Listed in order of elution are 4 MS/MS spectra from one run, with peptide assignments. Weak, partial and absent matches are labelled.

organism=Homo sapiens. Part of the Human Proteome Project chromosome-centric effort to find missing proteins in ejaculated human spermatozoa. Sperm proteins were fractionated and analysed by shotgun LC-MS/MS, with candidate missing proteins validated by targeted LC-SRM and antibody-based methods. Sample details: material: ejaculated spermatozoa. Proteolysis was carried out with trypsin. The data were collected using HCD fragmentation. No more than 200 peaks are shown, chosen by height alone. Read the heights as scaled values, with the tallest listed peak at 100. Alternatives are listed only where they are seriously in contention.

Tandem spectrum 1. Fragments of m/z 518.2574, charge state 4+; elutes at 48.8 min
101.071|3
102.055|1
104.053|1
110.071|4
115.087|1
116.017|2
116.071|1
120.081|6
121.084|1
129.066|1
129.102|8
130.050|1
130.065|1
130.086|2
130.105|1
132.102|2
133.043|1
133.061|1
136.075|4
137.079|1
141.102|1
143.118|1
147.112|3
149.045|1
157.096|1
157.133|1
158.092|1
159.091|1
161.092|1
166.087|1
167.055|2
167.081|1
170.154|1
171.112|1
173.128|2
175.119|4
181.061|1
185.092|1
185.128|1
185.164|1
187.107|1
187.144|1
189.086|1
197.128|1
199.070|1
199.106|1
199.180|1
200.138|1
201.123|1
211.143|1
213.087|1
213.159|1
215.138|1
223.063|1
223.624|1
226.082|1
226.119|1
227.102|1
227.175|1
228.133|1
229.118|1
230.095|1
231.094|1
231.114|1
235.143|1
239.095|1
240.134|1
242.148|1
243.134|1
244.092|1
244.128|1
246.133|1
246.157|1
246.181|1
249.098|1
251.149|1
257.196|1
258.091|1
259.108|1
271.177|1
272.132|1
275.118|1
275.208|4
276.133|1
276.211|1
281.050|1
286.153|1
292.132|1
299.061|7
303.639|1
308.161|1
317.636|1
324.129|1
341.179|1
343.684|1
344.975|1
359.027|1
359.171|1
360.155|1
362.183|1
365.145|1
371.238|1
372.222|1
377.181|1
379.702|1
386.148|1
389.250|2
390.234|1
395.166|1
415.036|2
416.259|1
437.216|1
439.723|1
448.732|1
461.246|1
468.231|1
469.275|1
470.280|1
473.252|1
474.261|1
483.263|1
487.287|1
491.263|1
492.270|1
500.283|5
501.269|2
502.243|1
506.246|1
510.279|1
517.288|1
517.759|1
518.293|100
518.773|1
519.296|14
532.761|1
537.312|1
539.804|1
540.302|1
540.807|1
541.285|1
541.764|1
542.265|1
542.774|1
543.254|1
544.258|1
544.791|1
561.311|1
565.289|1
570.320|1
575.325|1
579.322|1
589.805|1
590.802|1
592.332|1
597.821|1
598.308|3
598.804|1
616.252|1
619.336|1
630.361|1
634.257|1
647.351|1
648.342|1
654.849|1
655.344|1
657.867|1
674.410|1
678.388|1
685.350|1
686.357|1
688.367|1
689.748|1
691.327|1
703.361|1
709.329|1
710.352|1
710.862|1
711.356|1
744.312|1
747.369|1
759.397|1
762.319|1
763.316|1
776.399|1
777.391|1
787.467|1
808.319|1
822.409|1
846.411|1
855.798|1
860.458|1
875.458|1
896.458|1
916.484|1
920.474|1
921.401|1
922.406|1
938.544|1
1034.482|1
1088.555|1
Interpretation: QFTPC[+57.0215]QLLADHANSPN[+0.9840]KK (strong); alternatively QFTPC[+57.0215]QLLADHAN[+0.9840]SPNKK (very weak)
The peaks do not settle the modification site.
Modified residues: carbamidomethylation on C5 and deamidation on N16; Cleavages seen: 13 of 17; Source protein: Trifunctional enzyme subunit alpha, mitochondrial (HADHA, P40939); Order not shown by the fragments: Q1-F2, P4-Q6, N13-S14
Identified fragments (best match): 101.071 = a1 | 110.071 = imm(H) | 120.081 = imm(F) | 121.084 = imm(F) isotope | 129.102 = y1-H2O | 130.086 = y1-NH3 | 133.043 = imm(C(cam)) | 147.112 = y1 | 187.107 = y3-NH3^2+ | 257.196 = y2-H2O | 259.108 = b2-NH3 | 275.208 = y2 | 276.133 = b2 | 276.211 = y2 isotope | 324.129 = int. ADH | 341.179 = int. PN[+0.9840]K | 359.171 = b3-H2O | 360.155 = b3-NH3 | 372.222 = y3-H2O | 377.181 = b3 | 386.148 = int. PC[+57.0215]Q | 390.234 = y3 | 395.166 = int. ADHA | 437.216 = int. LADH | 439.723 = y8-H2O^2+ | 448.732 = y8^2+ | 469.275 = y4-H2O | 487.287 = y4 | 506.246 = y9^2+ | 532.761 = y10-H2O^2+ | 541.764 = y10^2+ | 542.265 = y10^2+ isotope | 598.308 = y11^2+ | 598.804 = y11^2+ isotope | 616.252 = b5-H2O | 654.849 = y12^2+ | 688.367 = y6 | 744.312 = b6-H2O | 759.397 = y7 | 762.319 = b6 | 763.316 = b6 isotope | 896.458 = y8

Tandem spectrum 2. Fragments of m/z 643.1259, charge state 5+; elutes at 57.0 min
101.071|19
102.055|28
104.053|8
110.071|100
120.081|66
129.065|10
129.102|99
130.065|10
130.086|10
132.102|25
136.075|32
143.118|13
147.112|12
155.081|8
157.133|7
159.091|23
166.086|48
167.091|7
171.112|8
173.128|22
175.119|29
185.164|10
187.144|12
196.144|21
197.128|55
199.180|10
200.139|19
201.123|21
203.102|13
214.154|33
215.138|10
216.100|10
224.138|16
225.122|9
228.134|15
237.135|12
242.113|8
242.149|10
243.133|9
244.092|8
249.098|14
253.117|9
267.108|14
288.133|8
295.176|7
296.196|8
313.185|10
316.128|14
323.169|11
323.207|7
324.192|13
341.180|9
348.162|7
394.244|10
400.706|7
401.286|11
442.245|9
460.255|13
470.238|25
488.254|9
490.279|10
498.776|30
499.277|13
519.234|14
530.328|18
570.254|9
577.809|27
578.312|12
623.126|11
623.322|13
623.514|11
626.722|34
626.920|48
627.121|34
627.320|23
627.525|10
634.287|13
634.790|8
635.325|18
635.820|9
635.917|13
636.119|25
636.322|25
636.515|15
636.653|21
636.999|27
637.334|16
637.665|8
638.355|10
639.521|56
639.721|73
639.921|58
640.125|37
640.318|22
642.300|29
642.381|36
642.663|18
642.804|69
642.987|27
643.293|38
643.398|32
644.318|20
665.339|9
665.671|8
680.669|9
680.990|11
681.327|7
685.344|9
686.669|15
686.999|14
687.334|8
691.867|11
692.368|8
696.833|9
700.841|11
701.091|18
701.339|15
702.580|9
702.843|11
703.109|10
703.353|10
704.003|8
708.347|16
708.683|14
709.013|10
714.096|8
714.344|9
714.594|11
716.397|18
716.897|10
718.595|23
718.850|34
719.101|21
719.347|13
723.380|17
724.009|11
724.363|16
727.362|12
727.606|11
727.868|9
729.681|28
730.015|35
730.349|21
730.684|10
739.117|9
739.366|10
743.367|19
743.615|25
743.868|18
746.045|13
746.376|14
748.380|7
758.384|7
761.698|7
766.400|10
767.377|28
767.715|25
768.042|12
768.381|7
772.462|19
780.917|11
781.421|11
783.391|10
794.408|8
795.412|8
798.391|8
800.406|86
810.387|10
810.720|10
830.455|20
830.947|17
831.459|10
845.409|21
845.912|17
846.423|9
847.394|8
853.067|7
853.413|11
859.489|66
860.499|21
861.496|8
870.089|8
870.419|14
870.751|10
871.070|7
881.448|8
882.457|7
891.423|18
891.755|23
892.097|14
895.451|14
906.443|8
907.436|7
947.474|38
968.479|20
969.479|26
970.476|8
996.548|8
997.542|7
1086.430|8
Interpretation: QLVAKDQEIEM[+15.9949]RENELDSAHSEIELLR (very strong)
Modified residues: oxidation on M11; Cleavages seen: 16 of 26; Source protein: Testis-specific gene 10 protein (TSGA10, Q9BZW7); Order not shown by the fragments: Q1-L2, V3-K5, M11-E15, S18-A19, E22-I23
Identified fragments: 101.071 = a1 | 102.055 = imm(E) | 104.053 = imm(M) | 110.071 = imm(H) | 175.119 = y1 | 214.154 = a2 | 224.138 = b2-H2O | 225.122 = b2-NH3 | 242.149 = b2 | 323.207 = b3-H2O | 324.192 = b3-NH3 | 394.244 = b4-H2O | 401.286 = y3 | 498.776 = y8^2+ | 499.277 = y8^2+ isotope | 530.328 = y4 | 577.809 = b10^2+ | 578.312 = b10^2+ isotope | 635.325 = y11^2+ | 638.355 = b6-NH3 | 639.521 = parent-H2O^5+ | 639.721 = parent-NH3^5+ | 639.921 = parent-NH3^5+ isotope | 640.125 = parent-NH3^5+ 2nd isotope | 686.669 = b17^3+ | 686.999 = b17^3+ isotope | 687.334 = b17^3+ 2nd isotope | 691.867 = y12^2+ | 692.368 = y12^2+ isotope | 729.681 = y18^3+ | 730.015 = y18^3+ isotope | 730.349 = y18^3+ 2nd isotope | 730.684 = y18^3+ 3rd isotope | 766.400 = b7-NH3 | 767.377 = y19^3+ | 767.715 = y19^3+ isotope | 772.462 = y6 | 810.387 = y20^3+ | 810.720 = y20^3+ isotope | 853.067 = y21^3+ | 859.489 = y7 | 860.499 = y7 isotope | 861.496 = y7 2nd isotope | 891.423 = y22^3+ | 891.755 = y22^3+ isotope | 892.097 = y22^3+ 2nd isotope | 895.451 = b8-NH3 | 906.443 = b15-H2O^2+ | 947.474 = y16-NH3^2+ | 996.548 = y8 | 997.542 = y8 isotope

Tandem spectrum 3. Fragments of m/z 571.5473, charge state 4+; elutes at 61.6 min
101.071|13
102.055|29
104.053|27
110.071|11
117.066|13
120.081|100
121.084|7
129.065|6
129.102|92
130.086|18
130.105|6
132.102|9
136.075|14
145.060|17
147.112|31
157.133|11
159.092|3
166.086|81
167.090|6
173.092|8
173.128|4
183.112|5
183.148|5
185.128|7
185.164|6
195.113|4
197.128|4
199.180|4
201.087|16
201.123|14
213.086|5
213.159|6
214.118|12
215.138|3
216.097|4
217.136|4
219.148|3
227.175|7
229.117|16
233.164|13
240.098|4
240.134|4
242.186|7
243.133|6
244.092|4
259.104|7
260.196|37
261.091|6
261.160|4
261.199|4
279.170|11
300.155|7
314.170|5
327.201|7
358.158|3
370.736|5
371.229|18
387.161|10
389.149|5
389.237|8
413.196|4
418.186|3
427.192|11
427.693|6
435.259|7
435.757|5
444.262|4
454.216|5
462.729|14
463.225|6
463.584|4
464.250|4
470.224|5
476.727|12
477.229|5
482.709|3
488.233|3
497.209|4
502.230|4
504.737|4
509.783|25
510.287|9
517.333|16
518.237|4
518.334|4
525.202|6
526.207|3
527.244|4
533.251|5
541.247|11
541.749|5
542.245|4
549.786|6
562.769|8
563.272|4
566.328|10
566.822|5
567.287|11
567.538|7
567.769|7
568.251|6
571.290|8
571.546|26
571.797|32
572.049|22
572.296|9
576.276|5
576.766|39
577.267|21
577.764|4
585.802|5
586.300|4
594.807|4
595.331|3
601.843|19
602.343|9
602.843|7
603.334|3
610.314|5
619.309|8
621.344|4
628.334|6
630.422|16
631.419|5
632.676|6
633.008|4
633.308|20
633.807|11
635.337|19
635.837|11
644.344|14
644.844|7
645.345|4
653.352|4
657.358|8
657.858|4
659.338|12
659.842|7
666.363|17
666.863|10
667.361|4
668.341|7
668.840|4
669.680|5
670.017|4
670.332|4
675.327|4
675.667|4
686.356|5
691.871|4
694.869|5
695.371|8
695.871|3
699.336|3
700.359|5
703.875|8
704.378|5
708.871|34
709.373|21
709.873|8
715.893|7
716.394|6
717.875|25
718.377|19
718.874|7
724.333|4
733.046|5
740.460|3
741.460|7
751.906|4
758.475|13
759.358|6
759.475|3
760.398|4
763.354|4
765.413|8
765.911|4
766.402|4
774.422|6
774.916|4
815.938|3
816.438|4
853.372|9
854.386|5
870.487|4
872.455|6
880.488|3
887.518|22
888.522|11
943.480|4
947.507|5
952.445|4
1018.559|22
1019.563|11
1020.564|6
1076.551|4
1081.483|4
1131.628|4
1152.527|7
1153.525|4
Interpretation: SGNQ[+0.9840]HKAEVEAIMEQLKELK (weak); alternatively SGN[+0.9840]QHKAEVEAIMEQLKELK (very weak)
The peaks do not settle the modification site.
Source protein: Outer dense fiber protein 2 (ODF2, Q5BJF6)
Identified fragments (best match): 101.071 = imm(Q) | 102.055 = imm(E) | 104.053 = imm(M) | 110.071 = imm(H) | 117.066 = a2 | 129.102 = y1-H2O | 130.086 = y1-NH3 | 130.105 = y1-H2O isotope | 145.060 = b2 | 147.112 = y1 | 242.186 = y2-H2O | 259.104 = b3 | 260.196 = y2 | 261.199 = y2 isotope | 300.155 = int. AEV | 314.170 = int. EAI | 358.158 = int. EVE | 370.736 = y6-H2O^2+ | 371.229 = y3-H2O | 389.149 = int. MEQ | 389.237 = y3 | 418.186 = b8-H2O^2+ | 427.192 = b8^2+ | 427.693 = b8^2+ isotope | 435.259 = y7-H2O^2+ | 435.757 = y7-H2O^2+ isotope | 444.262 = y7^2+ | 476.727 = b9^2+ | 477.229 = b9^2+ isotope | 497.209 = a5 | 502.230 = int. IMEQ | 509.783 = y8^2+ | 510.287 = y8^2+ isotope | 517.333 = y4 | 518.334 = y4 isotope | 525.202 = b5 | 526.207 = b5 isotope | 541.247 = b10^2+ | 541.749 = b10^2+ isotope | 549.786 = y19^4+ | 566.328 = y9^2+ | 567.287 = parent-NH3^4+ | 567.538 = parent-NH3^4+ isotope | 568.251 = b11-NH3^2+ | 571.546 = parent^4+ | 571.797 = parent^4+ isotope | 572.049 = parent^4+ 2nd isotope | 572.296 = parent^4+ 3rd isotope | 576.766 = b11^2+ | 577.267 = b11^2+ isotope | 577.764 = b11^2+ 2nd isotope | 601.843 = y10^2+ | 602.343 = y10^2+ isotope | 602.843 = y10^2+ 2nd isotope | 630.422 = y5 | 632.676 = y16^3+ | 633.008 = y16^3+ isotope | 633.308 = b12^2+ | 633.807 = b12^2+ isotope | 657.358 = y11-H2O^2+ | 657.858 = y11-H2O^2+ isotope | 666.363 = y11^2+ | 666.863 = y11^2+ isotope | 667.361 = y11^2+ 2nd isotope | 675.327 = b18^3+ | 675.667 = b18^3+ isotope | 715.893 = y12^2+ | 716.394 = y12^2+ isotope | 724.333 = b7 | 740.460 = y6-H2O | 758.475 = y6 | 759.475 = y6 isotope | 763.354 = b14^2+ | 815.938 = y14^2+ | 816.438 = y14^2+ isotope | 853.372 = b8 | 870.487 = y7-NH3 | 887.518 = y7 | 888.522 = y7 isotope | 952.445 = b9 | 1018.559 = y8 | 1019.563 = y8 isotope | 1020.564 = y8 2nd isotope | 1081.483 = b10 | 1152.527 = b11 | 1153.525 = b11 isotope

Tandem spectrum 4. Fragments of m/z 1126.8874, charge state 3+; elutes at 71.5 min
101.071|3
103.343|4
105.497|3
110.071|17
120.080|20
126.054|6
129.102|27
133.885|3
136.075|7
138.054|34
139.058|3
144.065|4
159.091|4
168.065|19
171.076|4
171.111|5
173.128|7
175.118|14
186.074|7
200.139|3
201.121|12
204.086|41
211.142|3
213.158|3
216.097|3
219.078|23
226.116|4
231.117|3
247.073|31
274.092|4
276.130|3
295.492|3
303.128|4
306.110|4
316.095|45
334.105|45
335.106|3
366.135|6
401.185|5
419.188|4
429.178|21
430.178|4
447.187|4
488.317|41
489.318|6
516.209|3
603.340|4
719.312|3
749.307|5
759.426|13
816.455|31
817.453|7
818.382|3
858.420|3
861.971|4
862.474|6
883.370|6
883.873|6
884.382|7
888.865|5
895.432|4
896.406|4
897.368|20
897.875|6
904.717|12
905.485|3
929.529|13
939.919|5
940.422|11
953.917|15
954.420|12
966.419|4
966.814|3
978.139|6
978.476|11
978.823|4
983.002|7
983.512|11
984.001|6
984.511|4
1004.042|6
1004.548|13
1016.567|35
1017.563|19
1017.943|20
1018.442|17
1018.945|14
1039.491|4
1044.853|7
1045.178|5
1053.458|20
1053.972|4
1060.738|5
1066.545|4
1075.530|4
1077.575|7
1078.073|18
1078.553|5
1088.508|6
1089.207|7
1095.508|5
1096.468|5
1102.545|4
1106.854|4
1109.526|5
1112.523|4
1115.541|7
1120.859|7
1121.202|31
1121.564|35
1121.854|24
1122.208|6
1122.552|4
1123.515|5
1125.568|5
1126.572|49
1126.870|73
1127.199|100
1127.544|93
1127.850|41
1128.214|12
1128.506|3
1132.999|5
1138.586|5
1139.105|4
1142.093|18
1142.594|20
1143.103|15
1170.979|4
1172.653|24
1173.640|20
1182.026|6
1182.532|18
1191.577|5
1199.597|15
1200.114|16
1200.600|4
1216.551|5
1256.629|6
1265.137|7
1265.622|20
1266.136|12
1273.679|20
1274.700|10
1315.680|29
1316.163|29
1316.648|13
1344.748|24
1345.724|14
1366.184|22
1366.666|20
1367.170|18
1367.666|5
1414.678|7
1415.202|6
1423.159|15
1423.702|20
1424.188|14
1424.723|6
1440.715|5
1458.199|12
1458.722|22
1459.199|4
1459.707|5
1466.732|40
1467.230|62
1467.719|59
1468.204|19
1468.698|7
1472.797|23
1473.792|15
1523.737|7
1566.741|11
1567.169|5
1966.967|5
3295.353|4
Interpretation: DMSISNTTMDEFRQHLQATGVSLGGVDLTVR (very strong)
Modified residues: none; Cleavages seen: 23 of 30; Source protein: Cullin-3 (CUL3, Q13618); Order not shown by the fragments: D1-M2, S5-N6, R13-Q14, G20-V21, G25-V26, L28-V30
Identified fragments: 101.071 = imm(Q) | 110.071 = imm(H) | 120.080 = imm(F) | 171.111 = int. LG | 173.128 = int. SI-CO | 175.118 = y1 | 201.121 = int. SI | 216.097 = int. NT | 219.078 = a2 | 247.073 = b2 | 303.128 = int. SNT | 306.110 = a3 | 316.095 = b3-H2O | 334.105 = b3 | 335.106 = b3 isotope | 429.178 = b4-H2O | 430.178 = b4-H2O isotope | 447.187 = b4 | 488.317 = y4 | 489.318 = y4 isotope | 516.209 = b5-H2O | 603.340 = y5 | 749.307 = b7 | 759.426 = y7 | 816.455 = y8 | 817.453 = y8 isotope | 861.971 = y17^2+ | 862.474 = y17^2+ isotope | 888.865 = b15-NH3^2+ | 897.368 = b15^2+ | 897.875 = b15^2+ isotope | 929.529 = y9 | 953.917 = b16^2+ | 954.420 = b16^2+ isotope | 1004.042 = y19^2+ | 1004.548 = y19^2+ isotope | 1016.567 = y10 | 1017.563 = y10 isotope | 1017.943 = b17^2+ | 1018.442 = b17^2+ isotope | 1018.945 = b17^2+ 2nd isotope | 1044.853 = y29^3+ | 1045.178 = y29^3+ isotope | 1053.458 = b18^2+ | 1077.575 = y20^2+ | 1120.859 = parent-H2O^3+ | 1121.202 = parent-NH3^3+ | 1123.515 = b20-H2O^2+ | 1126.870 = parent^3+ | 1127.199 = parent^3+ isotope | 1142.093 = y21^2+ | 1142.594 = y21^2+ isotope | 1143.103 = y21^2+ 2nd isotope | 1172.653 = y12 | 1182.026 = b21^2+ | 1199.597 = y22^2+ | 1216.551 = b22-H2O^2+ | 1256.629 = y23-NH3^2+ | 1265.137 = y23^2+ | 1273.679 = y13 | 1315.680 = y24^2+ | 1344.748 = y14 | 1366.184 = y25^2+ | 1414.678 = y26-NH3^2+ | 1458.199 = y27-NH3^2+ | 1466.732 = y27^2+ | 1467.230 = y27^2+ isotope | 1472.797 = y15 | 1473.792 = y15 isotope